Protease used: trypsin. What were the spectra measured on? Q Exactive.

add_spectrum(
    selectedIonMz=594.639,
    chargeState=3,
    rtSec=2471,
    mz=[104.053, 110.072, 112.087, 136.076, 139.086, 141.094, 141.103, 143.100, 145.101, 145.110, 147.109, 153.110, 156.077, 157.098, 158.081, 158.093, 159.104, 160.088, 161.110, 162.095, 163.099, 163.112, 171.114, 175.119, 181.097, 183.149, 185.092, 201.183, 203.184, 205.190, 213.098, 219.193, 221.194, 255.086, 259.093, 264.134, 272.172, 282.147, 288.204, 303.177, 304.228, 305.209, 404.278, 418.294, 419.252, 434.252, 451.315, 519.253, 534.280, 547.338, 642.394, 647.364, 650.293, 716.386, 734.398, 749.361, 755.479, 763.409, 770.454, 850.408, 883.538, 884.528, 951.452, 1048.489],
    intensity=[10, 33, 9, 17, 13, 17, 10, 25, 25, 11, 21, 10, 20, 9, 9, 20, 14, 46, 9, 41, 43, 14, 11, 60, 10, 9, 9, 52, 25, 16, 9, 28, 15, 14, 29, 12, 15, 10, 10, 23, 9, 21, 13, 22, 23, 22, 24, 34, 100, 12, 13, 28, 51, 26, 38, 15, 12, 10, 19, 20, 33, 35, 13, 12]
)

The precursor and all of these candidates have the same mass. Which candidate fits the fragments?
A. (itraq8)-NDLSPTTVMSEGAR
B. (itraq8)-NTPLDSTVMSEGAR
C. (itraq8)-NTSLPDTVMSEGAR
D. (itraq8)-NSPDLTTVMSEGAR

Choose A, (itraq8)-NDLSPTTVMSEGAR.

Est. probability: 99%
Fragment annotation: immonium M at 104.05; immonium R-17 at 112.09; y1-17 at 158.09; y1 at 175.12; y3 at 303.18; b1 at 419.25; y5 at 519.25; b2 at 534.28; b3 at 647.36; y6 at 650.29; b4-18 at 716.39; b4 at 734.40; y7 at 749.36; y8 at 850.41; y9 at 951.45; y10 at 1048.49